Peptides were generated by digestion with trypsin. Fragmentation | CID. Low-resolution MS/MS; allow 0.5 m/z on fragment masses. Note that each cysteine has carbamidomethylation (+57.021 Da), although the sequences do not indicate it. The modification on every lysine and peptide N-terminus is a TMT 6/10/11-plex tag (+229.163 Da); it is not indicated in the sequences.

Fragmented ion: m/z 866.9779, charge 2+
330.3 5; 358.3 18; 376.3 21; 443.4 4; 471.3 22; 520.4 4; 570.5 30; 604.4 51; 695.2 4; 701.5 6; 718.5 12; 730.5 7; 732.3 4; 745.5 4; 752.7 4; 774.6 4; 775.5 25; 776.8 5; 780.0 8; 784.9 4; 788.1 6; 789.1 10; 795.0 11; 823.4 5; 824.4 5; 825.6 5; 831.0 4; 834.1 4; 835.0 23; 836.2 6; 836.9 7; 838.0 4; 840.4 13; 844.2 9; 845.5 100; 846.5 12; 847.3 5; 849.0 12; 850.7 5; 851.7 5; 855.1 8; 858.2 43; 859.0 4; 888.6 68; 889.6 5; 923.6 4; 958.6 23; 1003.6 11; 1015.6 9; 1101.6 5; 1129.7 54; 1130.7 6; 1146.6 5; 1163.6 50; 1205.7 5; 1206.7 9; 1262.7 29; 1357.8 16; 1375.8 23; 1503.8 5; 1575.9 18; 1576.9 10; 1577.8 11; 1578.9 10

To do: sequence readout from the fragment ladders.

Precursor m/z 866.9779, charge 2+, neutral mass 1731.941 Da.

y series (read from the C-terminus; start 19.018, water plus a proton):
y1 376.3: +357.3 = K(+229.16)
y3 604.4: +228.1 = a gap (could be D + L/I, or E + V, or M + P, or N + N, in either order)
y4 718.5: +114.1 = N
y5 775.5: +57.0 = G
y6 888.6: +113.1 = L/I
y7 1003.6: +115.0 = D
y8 1163.6: +160.0 = C(+57.02)
y9 1262.7: +99.1 = V
y10 1375.8: +113.1 = L/I
Beyond the last y ion, up to the whole peptide (MH+): 357.1 = Q with the terminal +229.16

b ions, from the N-terminus, starting at a proton (1.007):
b1 358.3: +357.3 = Q with the terminal +229.16
b2 471.3: +113.0 = L/I
b3 570.5: +99.2 = V
b4 730.5: +160.0 = C(+57.02)
b5 845.5: +115.0 = D
b6 958.6: +113.1 = L/I
b7 1015.6: +57.0 = G
b8 1129.7: +114.1 = N
b10 1357.8: +228.1 = a gap (could be D + L/I, or E + V, or M + P, or N + N, in either order)
From the last b ion to the whole peptide (MH+ - H2O): 357.1 = K(+229.16)

Putting the steps together: QLVCDLGN{228.1}K. This is not a full sequence. Leu and Ile weigh the same, so both are written L.

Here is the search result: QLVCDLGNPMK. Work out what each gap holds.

The gap of 228.1 is PM, calculated 228.093.
Calculated mass 1731.942 Da; observed 1731.941 Da.

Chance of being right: 99%
Fragment assignments: 845.5 b5; 888.6 y6; 1129.7 b8; 604.4 y3; 1163.6 y8; 858.2 precursor-H2O(2+); 570.5 b3; 1262.7 y9; 775.5 y5; 1375.8 y10; 958.6 b6; 471.3 b2; 376.3 y1; 358.3 b1; 1357.8 b10; 846.5 b5 13C; 718.5 y4; 1003.6 y7; 1015.6 b7; 730.5 b4; 1130.7 b8 13C; 701.5 y4-NH3; 1146.6 y8-NH3; 889.6 y6 13C; 330.3 a1; 1101.6 a8; 443.4 a2